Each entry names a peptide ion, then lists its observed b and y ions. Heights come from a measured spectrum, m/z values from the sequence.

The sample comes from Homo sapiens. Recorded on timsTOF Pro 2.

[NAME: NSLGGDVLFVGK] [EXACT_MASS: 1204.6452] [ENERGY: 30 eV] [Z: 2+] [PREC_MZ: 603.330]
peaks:
563.355[100] y5
891.493[58] y9
1091.609[53] y11
777.451[52] y7
1004.578[50] y10
903.457[45] b9
834.472[40] y8
450.271[39] y4
643.305[7] b7

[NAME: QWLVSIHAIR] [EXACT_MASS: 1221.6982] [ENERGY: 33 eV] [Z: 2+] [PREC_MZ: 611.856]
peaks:
696.415[100] y6
795.484[91] y7
496.299[70] y4
288.203[65] y2
315.145[55] b2
609.383[51] y5
1094.647[50] y9
428.229[49] b3
527.298[37] b4
908.568[37] y8
614.330[28] b5

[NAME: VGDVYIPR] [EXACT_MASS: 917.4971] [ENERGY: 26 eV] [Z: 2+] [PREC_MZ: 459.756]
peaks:
819.436[100] y7
647.388[35] y5
272.172[28] y2
548.319[24] y4
385.256[23] y3
272.124[22] b3
762.414[7] y6

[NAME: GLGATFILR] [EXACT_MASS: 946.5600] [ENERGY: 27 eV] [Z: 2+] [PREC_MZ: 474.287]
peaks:
777.462[100] y7
649.403[86] y5
228.134[65] b3
288.203[50] y2
401.287[48] y3
548.355[43] y4
547.287[34] b6

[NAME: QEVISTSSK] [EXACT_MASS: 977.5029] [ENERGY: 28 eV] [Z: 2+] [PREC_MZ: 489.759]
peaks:
234.145[100] y2
622.341[84] y6
509.257[75] y5
422.225[74] y4
721.409[48] y7
850.452[43] y8
321.177[42] y3
832.405[42] b8

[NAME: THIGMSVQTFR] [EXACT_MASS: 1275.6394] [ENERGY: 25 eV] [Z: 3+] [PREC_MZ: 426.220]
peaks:
423.235[100] y3
352.198[63] b3
551.294[55] y4
409.219[43] b4
737.394[41] y6
925.456[30] y8
627.292[19] b6

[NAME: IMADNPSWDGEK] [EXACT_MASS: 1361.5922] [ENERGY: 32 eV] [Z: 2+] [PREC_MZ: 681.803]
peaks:
333.177[100] y3
1030.430[84] b9
1118.475[77] y10
721.315[73] y6
642.292[68] b6
932.411[67] y8
818.368[64] y7
1047.438[45] y9
1249.515[27] y11
545.239[12] b5
915.403[9] b8

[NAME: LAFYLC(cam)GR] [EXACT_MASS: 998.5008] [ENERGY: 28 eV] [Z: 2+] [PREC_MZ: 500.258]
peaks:
505.255[100] y4
668.318[97] y5
815.387[84] y6
886.424[83] y7
495.260[64] b4

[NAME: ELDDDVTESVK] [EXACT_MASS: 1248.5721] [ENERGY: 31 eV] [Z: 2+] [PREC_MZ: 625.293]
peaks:
563.304[100] y5
777.399[97] y7
358.161[96] b3
1007.453[84] y9
892.426[65] y8
462.256[55] y4
1120.537[43] y10

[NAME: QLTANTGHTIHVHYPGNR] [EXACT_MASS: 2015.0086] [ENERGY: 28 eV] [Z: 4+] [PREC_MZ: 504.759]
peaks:
606.299[100] y5
443.236[99] y4
686.347[93] b7
222.122[82] y4++
597.312[63] y10++
372.183[62] y6++
694.353[54] y12++
490.246[49] y8++
842.427[46] y7
421.717[45] y7++
346.183[43] y3
837.416[42] y15++
743.358[41] y6
979.486[38] y8
1037.537[36] b10
665.842[26] y11++
629.325[17] b6
1193.617[5] y10